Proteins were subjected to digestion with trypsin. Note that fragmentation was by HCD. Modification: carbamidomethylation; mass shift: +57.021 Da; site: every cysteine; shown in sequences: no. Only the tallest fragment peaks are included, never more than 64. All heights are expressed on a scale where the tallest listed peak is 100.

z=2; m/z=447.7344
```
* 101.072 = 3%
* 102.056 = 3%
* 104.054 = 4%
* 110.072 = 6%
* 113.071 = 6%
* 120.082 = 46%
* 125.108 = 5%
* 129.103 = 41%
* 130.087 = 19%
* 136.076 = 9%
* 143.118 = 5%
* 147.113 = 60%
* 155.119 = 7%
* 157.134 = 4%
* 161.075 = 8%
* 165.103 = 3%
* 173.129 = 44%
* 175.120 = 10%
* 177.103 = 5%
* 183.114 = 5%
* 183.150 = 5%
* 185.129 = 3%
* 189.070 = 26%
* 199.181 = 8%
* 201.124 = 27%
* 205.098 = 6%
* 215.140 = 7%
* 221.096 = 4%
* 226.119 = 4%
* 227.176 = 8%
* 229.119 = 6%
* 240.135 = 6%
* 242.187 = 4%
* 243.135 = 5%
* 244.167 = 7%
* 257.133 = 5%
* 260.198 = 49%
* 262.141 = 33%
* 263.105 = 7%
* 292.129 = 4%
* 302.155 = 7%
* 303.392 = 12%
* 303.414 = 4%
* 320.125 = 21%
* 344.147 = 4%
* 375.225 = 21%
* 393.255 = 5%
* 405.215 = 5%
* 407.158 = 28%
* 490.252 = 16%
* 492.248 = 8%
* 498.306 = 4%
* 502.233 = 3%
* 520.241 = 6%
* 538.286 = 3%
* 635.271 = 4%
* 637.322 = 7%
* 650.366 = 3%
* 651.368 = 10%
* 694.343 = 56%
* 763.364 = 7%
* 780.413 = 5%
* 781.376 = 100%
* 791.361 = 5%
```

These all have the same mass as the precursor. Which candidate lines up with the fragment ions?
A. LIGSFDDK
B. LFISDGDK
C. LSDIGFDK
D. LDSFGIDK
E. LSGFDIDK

Which one? E, LSGFDIDK.

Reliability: 99%
Annotation:
m/z 120.082: imm F
m/z 129.103: y1-H2O+
m/z 130.087: y1-NH3+
m/z 147.113: y1+
m/z 173.129: a2+
m/z 177.103: internal GF-CO
m/z 183.114: b2-H2O+
m/z 201.124: b2+
m/z 205.098: internal GF
m/z 229.119: internal DI
m/z 240.135: b3-H2O+
m/z 262.141: y2+
m/z 263.105: internal FD
m/z 292.129: internal SGF
m/z 320.125: internal GFD
m/z 344.147: internal DID
m/z 375.225: y3+
m/z 405.215: b4+
m/z 407.158: internal SGFD
m/z 490.252: y4+
m/z 492.248: a5+
m/z 502.233: b5-H2O+
m/z 520.241: b5+
m/z 637.322: y5+
m/z 694.343: y6+
m/z 763.364: y7-H2O+
m/z 781.376: y7+